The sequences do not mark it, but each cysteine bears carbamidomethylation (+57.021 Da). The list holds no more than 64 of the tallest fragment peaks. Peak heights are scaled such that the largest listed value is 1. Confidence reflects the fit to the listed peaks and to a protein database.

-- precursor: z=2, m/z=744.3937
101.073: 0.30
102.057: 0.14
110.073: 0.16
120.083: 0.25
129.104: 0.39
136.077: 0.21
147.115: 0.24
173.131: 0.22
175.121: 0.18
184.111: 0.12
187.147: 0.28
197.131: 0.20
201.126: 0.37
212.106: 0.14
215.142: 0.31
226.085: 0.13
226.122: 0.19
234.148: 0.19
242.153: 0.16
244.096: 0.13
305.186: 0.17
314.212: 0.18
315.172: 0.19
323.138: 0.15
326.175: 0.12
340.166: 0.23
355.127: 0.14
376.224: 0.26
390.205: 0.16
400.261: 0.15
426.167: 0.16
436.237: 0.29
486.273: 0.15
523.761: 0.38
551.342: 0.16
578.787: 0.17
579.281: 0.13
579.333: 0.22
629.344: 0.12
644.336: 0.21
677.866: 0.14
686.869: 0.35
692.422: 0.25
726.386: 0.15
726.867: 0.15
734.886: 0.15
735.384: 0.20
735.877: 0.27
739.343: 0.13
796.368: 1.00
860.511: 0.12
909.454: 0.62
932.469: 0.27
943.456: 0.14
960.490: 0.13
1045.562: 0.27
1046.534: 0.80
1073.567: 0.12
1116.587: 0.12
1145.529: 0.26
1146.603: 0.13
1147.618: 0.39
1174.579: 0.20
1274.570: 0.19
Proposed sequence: SLIQHLGTSDFNR - 99%
PTMs: none
Taxon: Carnobacterium maltaromaticum
Measured neutral mass: 1486.773 Da
Stretches of unproven order: S1-L2, T8-D10, F11-N12
Identified fragments:
101.073: 0.30 (imm. Q)
102.057: 0.14 (?)
110.073: 0.16 (imm. H)
120.083: 0.25 (imm. F)
129.104: 0.39 (?)
136.077: 0.21 (?)
147.115: 0.24 (?)
173.131: 0.22 (a2+)
175.121: 0.18 (y1+)
184.111: 0.12 (?)
187.147: 0.28 (?)
197.131: 0.20 (?)
201.126: 0.37 (b2+)
212.106: 0.14 (?)
215.142: 0.31 (?)
226.085: 0.13 (?)
226.122: 0.19 (?)
234.148: 0.19 (?)
242.153: 0.16 (?)
244.096: 0.13 (?)
305.186: 0.17 (?)
314.212: 0.18 (b3+)
315.172: 0.19 (?)
323.138: 0.15 (?)
326.175: 0.12 (?)
340.166: 0.23 (?)
355.127: 0.14 (?)
376.224: 0.26 (?)
390.205: 0.16 (?)
400.261: 0.15 (?)
426.167: 0.16 (?)
436.237: 0.29 (y3+)
486.273: 0.15 (?)
523.761: 0.38 (y9++)
551.342: 0.16 (?)
578.787: 0.17 (y10-H2O++)
579.281: 0.13 (y10-NH3++)
579.333: 0.22 (b5+)
629.344: 0.12 (?)
644.336: 0.21 (y11++)
677.866: 0.14 (?)
686.869: 0.35 (?)
692.422: 0.25 (b6+)
726.386: 0.15 (?)
726.867: 0.15 (?)
734.886: 0.15 (?)
735.384: 0.20 (parent-H2O++)
735.877: 0.27 (parent-NH3++)
739.343: 0.13 (y6+)
796.368: 1.00 (y7+)
860.511: 0.12 (?)
909.454: 0.62 (y8+)
932.469: 0.27 (?)
943.456: 0.14 (?)
960.490: 0.13 (?)
1045.562: 0.27 (?)
1046.534: 0.80 (?)
1073.567: 0.12 (?)
1116.587: 0.12 (?)
1145.529: 0.26 (?)
1146.603: 0.13 (?)
1147.618: 0.39 (?)
1174.579: 0.20 (y10+)
1274.570: 0.19 (?)

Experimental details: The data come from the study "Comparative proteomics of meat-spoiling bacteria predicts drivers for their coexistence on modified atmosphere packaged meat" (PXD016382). Sample details: material: bacterial cells; medium: meat simulation medium; time: exponential growth phase. The peptides result from digestion with trypsin. Which instrument and fragmentation? Q Exactive HF-X and HCD.